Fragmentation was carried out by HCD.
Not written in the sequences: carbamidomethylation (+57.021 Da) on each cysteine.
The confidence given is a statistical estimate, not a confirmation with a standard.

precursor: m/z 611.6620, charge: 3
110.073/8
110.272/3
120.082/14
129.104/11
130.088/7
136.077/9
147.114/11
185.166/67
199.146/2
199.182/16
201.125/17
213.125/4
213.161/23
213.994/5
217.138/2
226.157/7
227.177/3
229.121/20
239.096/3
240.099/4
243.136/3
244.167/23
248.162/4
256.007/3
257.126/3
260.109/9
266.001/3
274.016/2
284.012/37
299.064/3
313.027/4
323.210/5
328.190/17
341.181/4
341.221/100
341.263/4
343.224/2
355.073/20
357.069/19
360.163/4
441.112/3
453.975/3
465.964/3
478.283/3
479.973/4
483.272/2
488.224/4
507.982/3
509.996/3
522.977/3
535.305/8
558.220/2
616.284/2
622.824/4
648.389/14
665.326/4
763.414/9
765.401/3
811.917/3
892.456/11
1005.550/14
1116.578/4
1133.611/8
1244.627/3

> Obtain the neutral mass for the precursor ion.
Taking the proton mass 1.00728 off the m/z and then multiplying by 3 gives 1831.964 Da.

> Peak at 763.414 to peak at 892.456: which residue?
The gap comes to 129.042. The residue that fits is glutamine (Q) with deamidation, residue mass 129.043.

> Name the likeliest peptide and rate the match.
{"VLDLMQQLQ[Deamidated]DLGHPPK": "99%"}

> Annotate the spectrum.
imm H = 110.073, y1-H2O = 129.104, y1-NH3 = 130.088, y1 = 147.114, a2 = 185.166, int(LD-CO) = 201.125, b2 = 213.161, y2-H2O = 226.157, int(LD) = 229.121, int(LQ[Deamidated]) = 243.136, y2 = 244.167, int(QQ) = 257.126, int(MQ) = 260.109, y3-H2O = 323.210, b3 = 328.190, y3 = 341.221, int(DLM) = 360.163, y4 = 478.283, int(DLMQ) = 488.224, y5 = 535.305, y11-NH3(2+) = 622.824, y6 = 648.389, y7 = 763.414, y8 = 892.456, y9 = 1005.550, y10-NH3 = 1116.578, y10 = 1133.611, y11-NH3 = 1244.627

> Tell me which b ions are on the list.
b2 and b3.

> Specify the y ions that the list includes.
y1, y2, y3, y4, y5, y6, y7, y8, y9 and y10.

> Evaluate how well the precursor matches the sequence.
The calculated m/z equals 611.6573; accordingly, the error equals +7.6 ppm.